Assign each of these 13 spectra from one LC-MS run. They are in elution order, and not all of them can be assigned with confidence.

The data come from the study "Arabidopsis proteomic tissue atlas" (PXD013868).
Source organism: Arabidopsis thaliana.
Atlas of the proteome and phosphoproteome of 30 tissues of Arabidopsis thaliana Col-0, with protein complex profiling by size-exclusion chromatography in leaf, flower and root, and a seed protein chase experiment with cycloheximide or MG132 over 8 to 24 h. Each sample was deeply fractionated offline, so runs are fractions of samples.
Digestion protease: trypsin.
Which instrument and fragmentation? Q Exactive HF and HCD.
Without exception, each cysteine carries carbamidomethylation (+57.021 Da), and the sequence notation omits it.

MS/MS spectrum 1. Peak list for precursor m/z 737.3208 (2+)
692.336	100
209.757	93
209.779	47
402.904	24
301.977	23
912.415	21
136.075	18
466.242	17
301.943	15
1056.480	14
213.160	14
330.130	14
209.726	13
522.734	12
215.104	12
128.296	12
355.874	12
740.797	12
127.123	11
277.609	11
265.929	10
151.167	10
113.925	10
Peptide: VDDSGSGYPEYQR with an M+1 precursor (prob. 99%)
PTMs: none
Molecular formula: C62H89N17O25
Explained intensity: 37%
Neutral mass: 1472.627 Da (M+1 peak)
Order not fixed by the main ion series: V1-D2, G5-S6, G7-Y8, P9-E10, Y11-R13
Marked peaks:
* 466.242 = y3
* 692.336 = y5
* 912.415 = y7
* 1056.480 = y9
* 215.104 = b2
* 330.130 = b3
* 136.075 = imm Y

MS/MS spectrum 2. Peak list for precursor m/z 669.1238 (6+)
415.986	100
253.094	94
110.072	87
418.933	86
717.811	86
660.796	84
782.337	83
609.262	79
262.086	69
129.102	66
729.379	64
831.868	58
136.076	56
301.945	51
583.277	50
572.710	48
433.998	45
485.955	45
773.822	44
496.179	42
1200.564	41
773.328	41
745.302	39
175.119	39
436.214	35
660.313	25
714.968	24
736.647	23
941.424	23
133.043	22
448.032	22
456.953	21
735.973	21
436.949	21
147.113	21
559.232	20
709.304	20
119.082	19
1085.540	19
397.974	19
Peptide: TCNEPEKPETENHHQQNCLVENSYEDDKFSSSR with an M+1 precursor (prob. 70%); TCNEPEKPETENHHQQN(+0.98)CLVENSYEDDKFSSSR (prob. 5%); none of these (prob. 25%)
Neutral mass: 4008.699 Da (M+1 peak)
Marked peaks (first sequence):
* 175.119 = y1
* 436.214 = y4
* 583.277 = y5
* 941.424 = y8
* 660.796 = y11++
* 717.811 = y12++
* 782.337 = y13++
* 831.868 = y14++
* 262.086 = b2
* 745.302 = b18+++
* 709.304 = y12-NH3++
* 773.328 = y13-H2O++
* 773.822 = y13-NH3++
* 110.072 = imm H
* 133.043 = imm C(cam)
* 136.076 = imm Y

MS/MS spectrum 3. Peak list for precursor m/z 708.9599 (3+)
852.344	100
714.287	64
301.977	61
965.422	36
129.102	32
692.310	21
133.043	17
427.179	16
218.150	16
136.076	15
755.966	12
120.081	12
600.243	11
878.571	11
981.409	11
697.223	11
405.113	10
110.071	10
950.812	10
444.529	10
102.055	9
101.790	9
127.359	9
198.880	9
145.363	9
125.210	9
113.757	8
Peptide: GEFHENPSTCICEDTEAK with an M+1 precursor (prob. 90%)
PTMs: only the fixed ones
Molecular formula: C86H130N24O35S2
Explained intensity: 62%
Neutral mass: 2123.858 Da (M+1 peak)
Order not fixed by the main ion series: G1-E5, P7-C10, E13-E16, A17-K18
Marked peaks:
* 218.150 = y2
* 692.310 = y6
* 852.344 = y7
* 965.422 = y8
* 600.243 = b5
* 714.287 = b6
* 129.102 = y1-H2O
* 981.409 = b9-H2O
* 102.055 = imm E
* 110.071 = imm H
* 120.081 = imm F
* 133.043 = imm C(cam)

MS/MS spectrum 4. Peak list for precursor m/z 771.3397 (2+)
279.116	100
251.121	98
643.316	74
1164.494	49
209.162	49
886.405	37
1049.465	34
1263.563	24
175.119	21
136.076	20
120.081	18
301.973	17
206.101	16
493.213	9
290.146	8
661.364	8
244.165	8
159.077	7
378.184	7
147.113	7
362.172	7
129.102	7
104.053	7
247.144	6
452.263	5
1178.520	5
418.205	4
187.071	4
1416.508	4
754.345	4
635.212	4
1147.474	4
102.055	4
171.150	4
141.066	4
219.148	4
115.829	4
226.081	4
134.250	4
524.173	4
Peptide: MFVDYNEPQQDR (prob. 99%)
PTMs: none
Molecular formula: C66H96N18O23S
Explained intensity: 77%
Neutral mass: 1540.665 Da
Order not fixed by the main ion series: M1-F2, N6-E7, P8-Q9
Marked peaks:
* 175.119 = y1
* 290.146 = y2
* 418.205 = y3
* 643.316 = y5
* 886.405 = y7
* 1049.465 = y8
* 1164.494 = y9
* 1263.563 = y10
* 279.116 = b2
* 378.184 = b3
* 493.213 = b4
* 754.345 = y6-H2O
* 1147.474 = y9-NH3
* 251.121 = a2
* 219.148 = FV-CO internal
* 247.144 = FV internal
* 362.172 = FVD internal
* 102.055 = imm E
* 104.053 = imm M
* 120.081 = imm F
* 136.076 = imm Y

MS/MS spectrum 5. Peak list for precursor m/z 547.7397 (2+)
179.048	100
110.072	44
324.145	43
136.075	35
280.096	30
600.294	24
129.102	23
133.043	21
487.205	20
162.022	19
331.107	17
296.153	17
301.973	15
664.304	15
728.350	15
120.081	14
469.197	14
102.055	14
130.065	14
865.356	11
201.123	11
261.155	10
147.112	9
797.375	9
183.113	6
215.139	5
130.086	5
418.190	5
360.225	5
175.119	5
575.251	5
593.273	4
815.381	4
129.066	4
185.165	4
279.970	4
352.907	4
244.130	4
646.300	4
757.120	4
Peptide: HWYIQSTC (prob. 99%)
PTMs: only the fixed ones
Molecular formula: C49H67N13O14S
Explained intensity: 61%
Neutral mass: 1093.465 Da
Order not fixed by the main ion series: H1-W2
Marked peaks:
* 179.048 = y1
* 280.096 = y2
* 324.145 = b2
* 487.205 = b3
* 600.294 = b4
* 728.350 = b5
* 815.381 = b6
* 469.197 = b3-H2O
* 797.375 = b6-H2O
* 296.153 = a2
* 110.072 = imm H
* 133.043 = imm C(cam)
* 136.075 = imm Y

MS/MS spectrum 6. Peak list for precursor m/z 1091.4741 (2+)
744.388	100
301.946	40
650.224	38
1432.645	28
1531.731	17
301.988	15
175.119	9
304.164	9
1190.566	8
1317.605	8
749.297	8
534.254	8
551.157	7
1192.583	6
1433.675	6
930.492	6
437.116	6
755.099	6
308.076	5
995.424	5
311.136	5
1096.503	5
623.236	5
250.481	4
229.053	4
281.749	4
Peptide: M(+15.99)CENVVDSNGESVPLTEER with an M+1 precursor (prob. 99%)
PTMs: oxidation on M1
Molecular formula: C86H141N25O37S2
Explained intensity: 69%
Neutral mass: 2180.934 Da (M+1 peak)
Order not fixed by the main ion series: M1-C2, S8-E11, S12-V13, P14-L15, T16-E17
Marked peaks:
* 175.119 = y1
* 304.164 = y2
* 534.254 = y4
* 744.388 = y6
* 930.492 = y8
* 1317.605 = y12
* 1432.645 = y13
* 1531.731 = y14
* 308.076 = b2
* 437.116 = b3
* 551.157 = b4
* 650.224 = b5
* 749.297 = b6

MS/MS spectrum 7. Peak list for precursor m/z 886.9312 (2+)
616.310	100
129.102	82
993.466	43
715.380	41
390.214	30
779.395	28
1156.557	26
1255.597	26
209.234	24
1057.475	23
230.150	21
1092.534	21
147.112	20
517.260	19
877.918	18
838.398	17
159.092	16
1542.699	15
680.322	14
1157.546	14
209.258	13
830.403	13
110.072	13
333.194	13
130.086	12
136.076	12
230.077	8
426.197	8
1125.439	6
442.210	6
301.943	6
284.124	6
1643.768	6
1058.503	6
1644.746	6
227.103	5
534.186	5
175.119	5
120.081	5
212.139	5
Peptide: KTSAEYVYDVPEGWK with an M+1 precursor (prob. 99%)
PTMs: none
Molecular formula: C82H118N18O26
Explained intensity: 81%
Neutral mass: 1771.848 Da (M+1 peak)
Order not fixed by the main ion series: S3-E5, P11-E12
Marked peaks:
* 147.112 = y1
* 333.194 = y2
* 390.214 = y3
* 616.310 = y5
* 715.380 = y6
* 830.403 = y7
* 993.466 = y8
* 1092.534 = y9
* 1255.597 = y10
* 1542.699 = y13
* 1643.768 = y14
* 230.150 = b2
* 517.260 = b5
* 680.322 = b6
* 779.395 = b7
* 1057.475 = b9
* 1156.557 = b10
* 129.102 = y1-H2O
* 130.086 = y1-NH3
* 212.139 = b2-H2O
* 877.918 = precursor-NH3++
* 227.103 = PE internal
* 284.124 = PEG internal
* 136.076 = imm Y
* 159.092 = imm W

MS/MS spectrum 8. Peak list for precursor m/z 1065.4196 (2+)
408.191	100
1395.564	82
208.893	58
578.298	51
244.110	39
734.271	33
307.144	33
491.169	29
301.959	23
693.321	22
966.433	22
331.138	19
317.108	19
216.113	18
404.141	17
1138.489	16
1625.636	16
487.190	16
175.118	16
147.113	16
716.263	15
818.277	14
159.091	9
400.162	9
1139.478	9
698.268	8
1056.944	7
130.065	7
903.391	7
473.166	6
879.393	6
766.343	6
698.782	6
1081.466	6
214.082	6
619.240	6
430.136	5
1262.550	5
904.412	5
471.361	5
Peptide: GWSSSGGDPCGDSWDGITCK with an M+1 precursor (prob. 99%)
PTMs: only the fixed ones
Molecular formula: C87H125N25O34S2
Explained intensity: 68%
Neutral mass: 2128.825 Da (M+1 peak)
Order not fixed by the main ion series: G1-W2, S4-G7, P9-C10, G16-I17
Marked peaks:
* 147.113 = y1
* 307.144 = y2
* 408.191 = y3
* 578.298 = y5
* 693.321 = y6
* 879.393 = y7
* 966.433 = y8
* 1081.466 = y9
* 1138.489 = y10
* 1395.564 = y12
* 244.110 = b2
* 331.138 = b3
* 619.240 = b7
* 734.271 = b8
* 400.162 = b4-H2O
* 487.190 = b5-H2O
* 716.263 = b8-H2O
* 216.113 = a2
* 317.108 = SGGD internal
* 430.136 = GDPC internal
* 159.091 = imm W

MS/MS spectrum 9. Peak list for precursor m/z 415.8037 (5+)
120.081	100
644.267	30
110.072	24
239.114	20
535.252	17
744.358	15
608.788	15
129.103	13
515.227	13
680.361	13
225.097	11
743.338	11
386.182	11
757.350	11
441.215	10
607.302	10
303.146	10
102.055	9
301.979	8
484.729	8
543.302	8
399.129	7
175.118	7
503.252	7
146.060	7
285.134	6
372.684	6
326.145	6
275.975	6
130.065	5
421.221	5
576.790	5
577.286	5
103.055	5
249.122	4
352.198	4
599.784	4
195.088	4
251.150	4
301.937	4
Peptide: LTHFEEVFTSHHWM(+15.99)VR with an M+3 precursor (prob. 95%)
PTMs: oxidation on M14
Molecular formula: C95H134N26O25S
Explained intensity: 75%
Neutral mass: 2073.982 Da (M+3 peak)
Order not fixed by the main ion series: L1-H3, F4-E6, M14-V15
Marked peaks:
* 175.118 = y1
* 421.221 = y3
* 607.302 = y4
* 744.358 = y5
* 372.684 = y5++
* 441.215 = y6++
* 484.729 = y7++
* 535.252 = y8++
* 608.788 = y9++
* 352.198 = b3
* 757.350 = b6
* 543.302 = y4-CH4SO
* 680.361 = y5-CH4SO
* 503.252 = y8-CH4SO++
* 576.790 = y9-CH4SO++
* 599.784 = y9-H2O++
* 225.097 = SH internal
* 239.114 = TH internal
* 249.122 = FT internal
* 285.134 = HF internal
* 326.145 = TSH internal
* 386.182 = THF internal
* 515.227 = THFE internal
* 102.055 = imm E
* 110.072 = imm H
* 120.081 = imm F

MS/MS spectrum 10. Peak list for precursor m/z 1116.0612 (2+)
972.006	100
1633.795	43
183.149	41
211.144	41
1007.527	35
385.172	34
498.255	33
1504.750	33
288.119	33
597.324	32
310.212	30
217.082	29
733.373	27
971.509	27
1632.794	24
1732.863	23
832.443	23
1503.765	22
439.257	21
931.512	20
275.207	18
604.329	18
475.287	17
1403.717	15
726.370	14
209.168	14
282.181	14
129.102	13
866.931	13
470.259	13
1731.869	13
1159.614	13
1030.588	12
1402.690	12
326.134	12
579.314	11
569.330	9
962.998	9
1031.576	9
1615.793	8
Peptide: SEAPIVETNEEVVVEEAEKK with an M+2 precursor (prob. 70%); SEAPIVETN(+0.98)EEVVVEEAEKK with an M+1 precursor (prob. 25%)
Neutral mass: 2230.108 Da (M+2 peak)
Marked peaks (first sequence):
* 275.207 = y2
* 475.287 = y4
* 604.329 = y5
* 733.373 = y6
* 832.443 = y7
* 931.512 = y8
* 1030.588 = y9
* 1159.614 = y10
* 1402.690 = y12
* 1503.765 = y13
* 1632.794 = y14
* 1731.869 = y15
* 971.509 = y17++
* 217.082 = b2
* 288.119 = b3
* 385.172 = b4
* 498.255 = b5
* 597.324 = b6
* 726.370 = b7
* 129.102 = y1-H2O
* 1615.793 = y14-NH3
* 962.998 = y17-NH3++
* 579.314 = b6-H2O
* 470.259 = a5
* 569.330 = a6
* 183.149 = PI-CO internal
* 211.144 = PI internal
* 282.181 = API internal
* 310.212 = PIV internal
* 439.257 = PIVE internal
* 972.006 = y17++ M+1
* 1633.795 = y14 M+1
* 1732.863 = y15 M+1

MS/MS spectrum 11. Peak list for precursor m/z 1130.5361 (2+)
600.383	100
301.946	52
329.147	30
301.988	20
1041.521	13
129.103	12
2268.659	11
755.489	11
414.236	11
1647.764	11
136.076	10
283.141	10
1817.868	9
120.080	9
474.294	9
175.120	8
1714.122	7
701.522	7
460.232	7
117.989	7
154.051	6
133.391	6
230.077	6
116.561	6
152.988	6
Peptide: GDGVLGLDN(+0.98)FNDYYDPSLKR with an M+1 precursor (prob. 35%); GDGVLGLDNFN(+0.98)DYYDPSLKR with an M+1 precursor (prob. 25%); GDGVLGLDNFNDYYDPSLKR with an M+2 precursor (prob. 15%); GDGVIGLDNFNDYYDPSLKR with an M+2 precursor (prob. 15%)
Neutral mass: 2259.058 Da (M+1 peak)
Marked peaks (first sequence):
* 175.120 = y1
* 600.383 = y5
* 1041.521 = y8
* 1817.868 = y15
* 230.077 = b3
* 329.147 = b4
* 120.080 = imm F
* 136.076 = imm Y

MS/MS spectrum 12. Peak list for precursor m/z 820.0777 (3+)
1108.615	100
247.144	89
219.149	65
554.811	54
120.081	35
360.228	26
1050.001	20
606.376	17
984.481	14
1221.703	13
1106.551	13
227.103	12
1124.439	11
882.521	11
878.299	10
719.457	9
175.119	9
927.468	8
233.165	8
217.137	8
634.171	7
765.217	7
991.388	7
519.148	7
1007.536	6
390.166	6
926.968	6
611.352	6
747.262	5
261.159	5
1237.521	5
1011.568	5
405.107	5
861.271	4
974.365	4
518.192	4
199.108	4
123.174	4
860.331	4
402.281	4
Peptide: VFIMDNCEDIIPDYLGFVKGI (prob. 90%)
PTMs: only the fixed ones
Molecular formula: C113H172N24O33S2
Explained intensity: 78%
Neutral mass: 2457.211 Da
Order not fixed by the main ion series: V1-F2, N6-D9, D13-I21
Marked peaks:
* 1011.568 = y9
* 1108.615 = y10
* 554.811 = y10++
* 1221.703 = y11
* 611.352 = y11++
* 926.968 = y16++
* 984.481 = y17++
* 1050.001 = y18++
* 1106.551 = y19++
* 247.144 = b2
* 360.228 = b3
* 1124.439 = b9
* 1237.521 = b10
* 991.388 = b8-H2O
* 219.149 = a2
* 233.165 = FI-CO internal
* 261.159 = FI internal
* 405.107 = CED internal
* 518.192 = CEDI internal
* 120.081 = imm F
* 927.468 = y16++ M+1

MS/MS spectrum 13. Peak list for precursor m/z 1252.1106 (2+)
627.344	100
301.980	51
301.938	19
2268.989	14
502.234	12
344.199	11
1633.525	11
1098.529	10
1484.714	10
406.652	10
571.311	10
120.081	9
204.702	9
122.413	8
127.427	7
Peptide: LADAMVTW(+15.99)IEAWDELNPPAASGK with an M+2 precursor (prob. 40%); LADAM(+15.99)VTWIEAWDELNPPAASGK with an M+2 precursor (prob. 15%); LADAMVTWIEAW(+15.99)DELNPPAASGK with an M+2 precursor (prob. 5%); none of these (prob. 40%)
Neutral mass: 2502.207 Da (M+2 peak)
Marked peaks (first sequence):
* 627.344 = y7
* 1098.529 = y11
* 1484.714 = y14
* 502.234 = b5
* 344.199 = y4-H2O